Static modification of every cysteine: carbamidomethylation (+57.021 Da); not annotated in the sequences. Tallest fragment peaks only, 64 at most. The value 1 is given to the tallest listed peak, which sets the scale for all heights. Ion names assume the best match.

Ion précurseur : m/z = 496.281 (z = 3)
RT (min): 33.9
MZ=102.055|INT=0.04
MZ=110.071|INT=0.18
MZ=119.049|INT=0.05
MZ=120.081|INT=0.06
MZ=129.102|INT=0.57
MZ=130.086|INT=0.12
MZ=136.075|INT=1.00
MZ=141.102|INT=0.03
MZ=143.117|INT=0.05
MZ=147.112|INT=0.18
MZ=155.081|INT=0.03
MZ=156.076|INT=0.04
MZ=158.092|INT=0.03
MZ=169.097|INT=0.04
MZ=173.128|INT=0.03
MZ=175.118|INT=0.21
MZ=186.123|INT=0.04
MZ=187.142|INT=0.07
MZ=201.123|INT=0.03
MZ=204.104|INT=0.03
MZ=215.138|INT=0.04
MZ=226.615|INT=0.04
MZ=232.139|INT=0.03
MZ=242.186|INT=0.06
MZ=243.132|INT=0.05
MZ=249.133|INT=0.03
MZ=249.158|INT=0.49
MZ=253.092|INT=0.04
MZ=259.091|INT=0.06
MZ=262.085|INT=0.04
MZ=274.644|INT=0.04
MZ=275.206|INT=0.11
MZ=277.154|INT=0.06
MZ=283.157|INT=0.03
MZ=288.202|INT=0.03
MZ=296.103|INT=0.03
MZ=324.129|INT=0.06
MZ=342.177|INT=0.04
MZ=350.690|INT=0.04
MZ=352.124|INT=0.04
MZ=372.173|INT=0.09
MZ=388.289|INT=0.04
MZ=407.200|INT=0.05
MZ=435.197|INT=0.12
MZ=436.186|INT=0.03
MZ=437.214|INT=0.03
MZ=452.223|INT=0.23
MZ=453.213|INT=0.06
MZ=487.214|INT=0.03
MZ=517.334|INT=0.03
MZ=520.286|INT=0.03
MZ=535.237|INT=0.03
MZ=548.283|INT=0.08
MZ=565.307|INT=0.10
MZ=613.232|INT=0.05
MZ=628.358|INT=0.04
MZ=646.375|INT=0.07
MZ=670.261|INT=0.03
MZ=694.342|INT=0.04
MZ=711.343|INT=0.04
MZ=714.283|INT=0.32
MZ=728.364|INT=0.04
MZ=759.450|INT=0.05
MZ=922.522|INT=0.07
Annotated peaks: 147.112 -> y1; 275.206 -> y2; 388.289 -> y3; 517.334 -> y4; 646.375 -> y5; 759.450 -> y6; 922.522 -> y7; 452.223 -> b4; 226.615 -> b4^2; 565.307 -> b5; 283.157 -> b5^2; 728.364 -> b6; 129.102 -> y1-H2O; 130.086 -> y1-NH3; 628.358 -> y5-H2O; 435.197 -> b4-NH3; 548.283 -> b5-NH3; 274.644 -> b5-NH3^2; 711.343 -> b6-NH3; 215.138 -> internal IE-CO; 242.186 -> internal IK; 243.132 -> internal IE; 249.158 -> internal IY-CO; 253.092 -> internal DH; 259.091 -> internal EE; 277.154 -> internal IY; 324.129 -> internal ADH; 372.173 -> internal IEE; 437.214 -> internal ADHI; 535.237 -> internal YIEE; 102.055 -> imm. E; 110.071 -> imm. H; 136.075 -> imm. Y
Assignment: KADHIYIEEIKK (0.99)
Calculated monoisotopic mass: 1485.8191 Da | Intensity explained: 72% | Neutral mass: 1485.821 Da

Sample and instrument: Biological source: Saccharomycopsis capsularis. Sample details: strain: CBS7262; material: cells; time: vegetative growth, 3 days; medium: YPD agar. Enzymatic digestion was performed using trypsin. Acquisition: HCD on Q Exactive.